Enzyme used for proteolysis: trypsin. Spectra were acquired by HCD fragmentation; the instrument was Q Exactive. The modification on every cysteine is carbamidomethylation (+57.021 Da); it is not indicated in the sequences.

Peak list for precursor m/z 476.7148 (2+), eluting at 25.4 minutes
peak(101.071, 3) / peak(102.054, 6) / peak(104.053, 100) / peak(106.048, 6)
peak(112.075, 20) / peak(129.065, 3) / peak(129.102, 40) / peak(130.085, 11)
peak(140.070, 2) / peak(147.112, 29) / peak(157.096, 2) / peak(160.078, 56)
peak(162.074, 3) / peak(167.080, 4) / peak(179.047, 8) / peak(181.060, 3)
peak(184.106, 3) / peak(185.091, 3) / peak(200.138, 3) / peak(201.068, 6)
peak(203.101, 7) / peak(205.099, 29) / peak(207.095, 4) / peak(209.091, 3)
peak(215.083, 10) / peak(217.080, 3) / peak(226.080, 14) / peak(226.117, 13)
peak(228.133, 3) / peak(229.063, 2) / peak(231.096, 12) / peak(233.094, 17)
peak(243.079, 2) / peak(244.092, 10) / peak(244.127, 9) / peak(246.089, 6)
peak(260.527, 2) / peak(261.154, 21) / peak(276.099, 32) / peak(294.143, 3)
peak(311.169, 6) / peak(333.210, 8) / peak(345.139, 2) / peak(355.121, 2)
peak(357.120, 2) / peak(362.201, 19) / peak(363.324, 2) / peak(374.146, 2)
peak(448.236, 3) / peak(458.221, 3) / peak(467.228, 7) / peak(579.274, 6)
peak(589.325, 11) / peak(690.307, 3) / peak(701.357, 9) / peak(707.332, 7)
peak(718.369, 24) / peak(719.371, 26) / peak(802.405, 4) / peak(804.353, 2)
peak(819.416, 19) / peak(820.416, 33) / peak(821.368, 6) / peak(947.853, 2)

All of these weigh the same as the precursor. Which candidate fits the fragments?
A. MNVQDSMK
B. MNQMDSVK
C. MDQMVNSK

B, namely MNQMDSVK. Series b and y, matched ions: 4 for A, 8 for B and 2 for C.

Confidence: 99%
Marked peaks:
147.112	y1+
333.210	y3+
448.236	y4+
579.274	y5+
707.332	y6+
821.368	y7+
246.089	b2+
374.146	b3+
129.102	y1-H2O+
130.085	y1-NH3+
690.307	y6-NH3+
804.353	y7-NH3+
229.063	b2-NH3+
357.120	b3-NH3+
101.071	imm Q
104.053	imm M